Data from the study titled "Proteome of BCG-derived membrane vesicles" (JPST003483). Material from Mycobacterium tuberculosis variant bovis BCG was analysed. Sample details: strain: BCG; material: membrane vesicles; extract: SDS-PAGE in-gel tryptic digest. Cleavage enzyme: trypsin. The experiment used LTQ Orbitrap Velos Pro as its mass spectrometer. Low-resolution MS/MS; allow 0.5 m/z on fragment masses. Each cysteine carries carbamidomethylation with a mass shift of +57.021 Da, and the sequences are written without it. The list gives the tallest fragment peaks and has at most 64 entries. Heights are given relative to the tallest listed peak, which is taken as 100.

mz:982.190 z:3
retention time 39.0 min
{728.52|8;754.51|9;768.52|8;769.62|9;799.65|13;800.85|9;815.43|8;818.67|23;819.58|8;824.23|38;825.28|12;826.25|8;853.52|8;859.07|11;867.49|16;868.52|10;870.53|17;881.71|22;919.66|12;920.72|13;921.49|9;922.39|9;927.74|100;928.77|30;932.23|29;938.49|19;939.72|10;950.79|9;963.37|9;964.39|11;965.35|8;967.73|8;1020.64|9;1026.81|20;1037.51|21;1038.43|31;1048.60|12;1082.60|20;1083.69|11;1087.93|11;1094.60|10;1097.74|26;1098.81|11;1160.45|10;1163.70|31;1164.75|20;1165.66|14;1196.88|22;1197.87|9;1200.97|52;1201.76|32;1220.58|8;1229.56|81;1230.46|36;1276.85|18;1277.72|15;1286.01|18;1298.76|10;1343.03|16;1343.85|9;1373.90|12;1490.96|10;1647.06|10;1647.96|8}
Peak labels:
1229.56	y23^2
1200.97	y22^2
824.23	y15^2
1163.70	y10
1038.43	y19^2
932.23	y17^2
818.67	y7
881.71	y16^2
1196.88	b23-18^2
1082.60	b10
1164.75	y10+i
1276.85	y11
1286.01	y24^2
870.53	b8
1343.03	y25^2
1277.72	y11+i
919.66	y8
1048.60	y9
1087.93	y20^2
1083.69	b10+i
1298.76	b12
1647.06	y15
1490.96	y13
769.62	b15-18^2
754.51	b7-17
853.52	b8-17
819.58	y7+i
1647.96	y15+i
768.52	y21^3
Candidate: YPNLGPEVLVTN(deam)GVTLIDETGPEIFKK
Est. probability: 95%
Chemical formula: C135H214N30O43
Theoretical neutral mass: 2943.5481 Da
Intensity explained: 51%
Bonds covered: 16 of 26
Precursor neutral mass: 2943.548 Da
Residues the ladder does not order: Y1-P2, L9-V10, G13-V14, T15-L16, G21-K27